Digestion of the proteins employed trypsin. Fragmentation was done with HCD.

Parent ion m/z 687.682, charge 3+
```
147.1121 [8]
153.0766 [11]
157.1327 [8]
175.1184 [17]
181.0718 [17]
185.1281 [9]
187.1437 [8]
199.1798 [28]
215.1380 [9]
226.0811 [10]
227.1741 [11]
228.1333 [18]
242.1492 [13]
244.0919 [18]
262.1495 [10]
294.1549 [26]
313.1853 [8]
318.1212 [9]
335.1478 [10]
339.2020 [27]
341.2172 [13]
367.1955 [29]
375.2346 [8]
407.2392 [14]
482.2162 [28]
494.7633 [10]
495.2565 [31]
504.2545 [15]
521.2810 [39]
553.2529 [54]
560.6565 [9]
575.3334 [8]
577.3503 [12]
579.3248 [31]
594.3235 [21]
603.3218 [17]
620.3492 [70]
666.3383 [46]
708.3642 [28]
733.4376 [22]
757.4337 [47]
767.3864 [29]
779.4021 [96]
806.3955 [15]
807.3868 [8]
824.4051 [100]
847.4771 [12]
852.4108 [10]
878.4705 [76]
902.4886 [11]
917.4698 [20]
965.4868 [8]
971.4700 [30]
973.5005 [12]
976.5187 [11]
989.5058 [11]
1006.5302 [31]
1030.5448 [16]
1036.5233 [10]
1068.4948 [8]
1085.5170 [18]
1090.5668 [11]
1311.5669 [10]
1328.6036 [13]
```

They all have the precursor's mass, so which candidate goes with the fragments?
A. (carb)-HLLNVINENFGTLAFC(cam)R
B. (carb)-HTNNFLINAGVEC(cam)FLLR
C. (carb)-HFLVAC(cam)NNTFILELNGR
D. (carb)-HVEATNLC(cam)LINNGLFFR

Choose A, (carb)-HLLNVINENFGTLAFC(cam)R.

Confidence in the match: firm
Labelled peaks: 175.1184 (y1 +R); 335.1478 (y2 +C(cam)); 482.2162 (y3 +F); 553.2529 (y4 +A); 666.3383 (y5 +L); 767.3864 (y6 +T); 824.4051 (y7 +G); 971.4700 (y8 +F); 1085.5170 (y9 +N); 1328.6036 (y11 +NE); 181.0718 (b1 +(carb)-H); 294.1549 (b2 +L); 407.2392 (b3 +L); 521.2810 (b4 +N); 620.3492 (b5 +V); 733.4376 (b6 +I); 847.4771 (b7 +N); 976.5187 (b8 +E); 1090.5668 (b9 +N); 318.1212 (y2-NH3); 806.3955 (y7-H2O); 807.3868 (y7-NH3); 1068.4948 (y9-NH3); 1311.5669 (y11-NH3); 504.2545 (b4-NH3); 603.3218 (b5-NH3); 153.0766 (a1); 157.1327 (int. LA-CO); 185.1281 (int. LA); 187.1437 (int. TL-CO); 199.1798 (int. LL-CO); 215.1380 (int. TL); 226.0811 (int. NE-H2O); 227.1741 (int. LL); 228.1333 (int. LN); 244.0919 (int. NE); 341.2172 (int. LLN)